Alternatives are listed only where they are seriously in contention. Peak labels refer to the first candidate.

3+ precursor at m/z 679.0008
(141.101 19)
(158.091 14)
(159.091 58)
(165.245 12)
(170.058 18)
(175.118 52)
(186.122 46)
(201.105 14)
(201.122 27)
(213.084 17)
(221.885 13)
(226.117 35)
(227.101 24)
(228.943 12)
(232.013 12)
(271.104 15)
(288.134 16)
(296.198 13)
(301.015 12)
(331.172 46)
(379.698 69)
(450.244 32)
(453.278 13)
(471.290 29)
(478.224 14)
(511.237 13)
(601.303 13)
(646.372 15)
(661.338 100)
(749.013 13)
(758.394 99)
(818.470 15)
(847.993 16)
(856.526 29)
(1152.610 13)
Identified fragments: y1-17 158.091, immonium W 159.091, y1 175.118, int(PAG) 226.117, b2 288.134, y7(2+) 331.172, y8(2+) 379.698, int(INKP) 453.278, y7 661.338, y8 758.394
Sequence: WTFDKDEINKPPAGFGGR
Confidence in the match: low

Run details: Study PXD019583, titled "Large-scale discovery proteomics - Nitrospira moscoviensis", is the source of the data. Sample source (organism): Nitrospira moscoviensis. Recorded for this sample: run type: fraction series; strain: M-1; genome: NZ_CP011801.1; material: cells; medium: NOB mineral salts medium with nitrite; setting: membrane bioreactor, steady state; extract: soluble protein fraction, high pH reversed-phase fractionated; fraction: high pH fraction 6. Digestion protease: trypsin. The instrument in this experiment was Q Exactive.